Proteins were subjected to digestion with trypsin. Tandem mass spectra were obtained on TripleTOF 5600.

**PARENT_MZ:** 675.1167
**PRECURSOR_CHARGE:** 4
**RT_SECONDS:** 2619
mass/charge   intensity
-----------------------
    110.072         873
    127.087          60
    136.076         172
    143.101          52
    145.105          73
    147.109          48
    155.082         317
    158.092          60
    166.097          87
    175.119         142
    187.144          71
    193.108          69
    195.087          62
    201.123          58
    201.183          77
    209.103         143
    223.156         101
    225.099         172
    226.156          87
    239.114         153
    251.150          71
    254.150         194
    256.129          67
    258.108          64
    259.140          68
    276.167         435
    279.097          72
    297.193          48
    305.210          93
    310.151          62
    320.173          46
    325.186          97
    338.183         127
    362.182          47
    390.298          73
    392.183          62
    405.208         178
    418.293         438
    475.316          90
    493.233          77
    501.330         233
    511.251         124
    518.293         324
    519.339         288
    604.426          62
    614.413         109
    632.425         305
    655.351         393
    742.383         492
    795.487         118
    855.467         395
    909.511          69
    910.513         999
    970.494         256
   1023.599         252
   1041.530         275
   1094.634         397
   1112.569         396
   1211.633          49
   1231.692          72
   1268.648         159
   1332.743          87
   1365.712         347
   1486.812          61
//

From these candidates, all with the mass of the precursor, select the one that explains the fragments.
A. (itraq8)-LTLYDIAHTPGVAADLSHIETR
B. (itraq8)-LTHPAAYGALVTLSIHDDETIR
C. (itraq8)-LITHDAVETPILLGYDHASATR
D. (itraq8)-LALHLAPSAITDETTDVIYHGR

Answer: A

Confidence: 0.99
Identified fragments: b5 910.51 | imm(H) 110.07 | y6 742.38 | b1 418.29 | y2 276.17 | b7 1094.63 | y10 1112.57 | y7 855.47 | y5 655.35 | y13 1365.71 | y4 518.29 | int PG 155.08 | b3 632.43 | b2 519.34 | y9 1041.53 | y8 970.49 | b6 1023.60 | b2-H2O 501.33 | int PGV 254.15 | y3 405.21 | imm(Y) 136.08 | int SH 225.10 | y12 1268.65 | int HT 239.11 | int AH 209.10 | y1 175.12 | int LSH 338.18 | int PGVAAD 511.25 | b4 795.49 | b3-H2O 614.41 | int HI-CO 223.16 | int PGVA 325.19 | cleaved tag 305.21 | b9 1332.74 | a1 390.30 | int YD 279.10 | b8 1231.69 | int HI 251.15 | y2-NH3 259.14 | int TPG 256.13 | int AAD 258.11 | int LYD 392.18 | int AHT 310.15 | a3 604.43 | b11 1486.81 | y1-NH3 158.09 | int PG-CO 127.09 | int LS 201.12 | y11 1211.63 | int LSH-H2O 320.17